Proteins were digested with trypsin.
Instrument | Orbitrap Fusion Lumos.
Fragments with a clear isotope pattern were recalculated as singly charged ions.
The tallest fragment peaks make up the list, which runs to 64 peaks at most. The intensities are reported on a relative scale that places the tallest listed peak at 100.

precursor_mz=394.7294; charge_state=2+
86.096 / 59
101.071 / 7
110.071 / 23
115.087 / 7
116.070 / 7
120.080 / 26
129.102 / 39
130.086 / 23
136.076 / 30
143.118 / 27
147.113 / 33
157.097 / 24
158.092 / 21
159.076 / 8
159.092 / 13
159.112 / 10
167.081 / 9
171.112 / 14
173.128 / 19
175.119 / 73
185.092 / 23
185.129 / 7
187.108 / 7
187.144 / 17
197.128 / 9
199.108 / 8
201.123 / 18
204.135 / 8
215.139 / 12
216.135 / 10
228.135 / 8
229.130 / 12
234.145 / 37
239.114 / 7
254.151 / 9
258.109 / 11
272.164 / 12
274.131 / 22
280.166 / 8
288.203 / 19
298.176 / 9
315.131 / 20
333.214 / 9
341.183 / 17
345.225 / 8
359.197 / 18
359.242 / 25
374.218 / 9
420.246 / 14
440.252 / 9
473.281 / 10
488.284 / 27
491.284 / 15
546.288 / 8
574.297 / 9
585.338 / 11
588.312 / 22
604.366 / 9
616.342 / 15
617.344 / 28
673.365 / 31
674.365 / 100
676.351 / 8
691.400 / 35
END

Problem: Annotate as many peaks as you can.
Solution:
ion	m/z
y1+ +K	147.113
y2+ +S	234.145
y3+ +V	333.214
y4+ +S	420.246
y5+ +A	491.284
y6+ +L	604.366
y7+ +S	691.400
b2+ +PS	185.092
b3+ +L	298.176
y1-H2O+	129.102
y1-NH3+	130.086
y2-H2O+	216.135
y7-NH3+	674.365
b2-H2O+	167.081
b3-H2O+	280.166
a2+	157.097
immonium L/I	86.096

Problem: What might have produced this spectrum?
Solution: {"PSLASVSK": 0.99}

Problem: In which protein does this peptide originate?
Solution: Ribosomal RNA-processing protein 8 (Rrp8, Q9DB85), residues 80 to 87.

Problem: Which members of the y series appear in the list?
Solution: y1, y2, y3, y4, y5, y6 and y7.